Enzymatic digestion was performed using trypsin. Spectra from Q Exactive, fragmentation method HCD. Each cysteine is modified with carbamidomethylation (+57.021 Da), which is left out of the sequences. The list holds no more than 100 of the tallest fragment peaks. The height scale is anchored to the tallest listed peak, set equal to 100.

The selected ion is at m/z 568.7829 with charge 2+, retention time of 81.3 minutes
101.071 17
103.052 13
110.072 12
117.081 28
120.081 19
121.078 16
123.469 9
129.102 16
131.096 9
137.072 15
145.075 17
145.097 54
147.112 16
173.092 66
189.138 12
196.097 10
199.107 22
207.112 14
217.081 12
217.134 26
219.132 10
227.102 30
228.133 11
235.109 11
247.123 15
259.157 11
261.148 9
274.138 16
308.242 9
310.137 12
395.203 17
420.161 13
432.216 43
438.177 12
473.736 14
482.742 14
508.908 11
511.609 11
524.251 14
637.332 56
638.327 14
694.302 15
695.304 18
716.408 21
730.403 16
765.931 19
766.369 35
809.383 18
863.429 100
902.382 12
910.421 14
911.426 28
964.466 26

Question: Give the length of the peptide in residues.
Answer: 10 residues in total.

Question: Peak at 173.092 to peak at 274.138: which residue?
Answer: With a residue mass of 101.048, threonine (T) matches the gap of 101.046.

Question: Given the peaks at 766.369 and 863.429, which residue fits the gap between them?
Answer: Taking the difference yields 97.060, in agreement with proline (P), residue mass 97.053.

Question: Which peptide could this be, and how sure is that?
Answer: TATPELEYGR
ID confidence: 99%

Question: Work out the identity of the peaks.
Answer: 145.097 (a2); 173.092 (b2); 199.107 (internal TP); 227.102 (internal PE); 274.138 (b3); 395.203 (y3); 432.216 (y7^2); 473.736 (y8-18^2); 482.742 (y8^2); 524.251 (y4); 637.332 (y5); 766.369 (y6); 863.429 (y7); 964.466 (y8)

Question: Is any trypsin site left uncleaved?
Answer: No site was missed.

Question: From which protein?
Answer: phosphoenolpyruvate carboxylase (LOC112293719, A9TW25), residues 737 to 746; the same sequence is also encoded elsewhere (other genes: 1).